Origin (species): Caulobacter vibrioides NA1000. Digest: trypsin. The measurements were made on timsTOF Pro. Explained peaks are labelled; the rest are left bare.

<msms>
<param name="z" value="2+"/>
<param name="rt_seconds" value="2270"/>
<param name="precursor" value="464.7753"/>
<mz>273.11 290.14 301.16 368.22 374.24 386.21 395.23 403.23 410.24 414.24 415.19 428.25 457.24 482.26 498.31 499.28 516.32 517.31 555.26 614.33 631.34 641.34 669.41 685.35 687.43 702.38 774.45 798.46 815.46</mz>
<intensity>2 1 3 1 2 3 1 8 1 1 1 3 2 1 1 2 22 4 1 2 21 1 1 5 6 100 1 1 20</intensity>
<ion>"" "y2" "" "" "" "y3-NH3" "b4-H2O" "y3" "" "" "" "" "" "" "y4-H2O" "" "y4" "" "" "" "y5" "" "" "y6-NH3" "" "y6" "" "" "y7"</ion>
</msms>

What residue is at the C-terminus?
Arginine (R)

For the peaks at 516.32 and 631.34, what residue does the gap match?
A difference of 115.02 is observed; it matches aspartate (D), residue mass 115.03.

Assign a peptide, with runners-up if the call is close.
{"LIADLLDR": "confident, 99%"}

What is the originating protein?
NagC-family transcriptional regulator (CCNA_01870, A0A0H3C8D7), residues 58 to 65.

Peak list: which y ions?
y2, y3, y4, y5, y6 and y7.

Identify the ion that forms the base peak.
m/z 702.38 represents y6, namely the last 6 residues (ADLLDR), charge 1+.

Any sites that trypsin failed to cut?
Zero.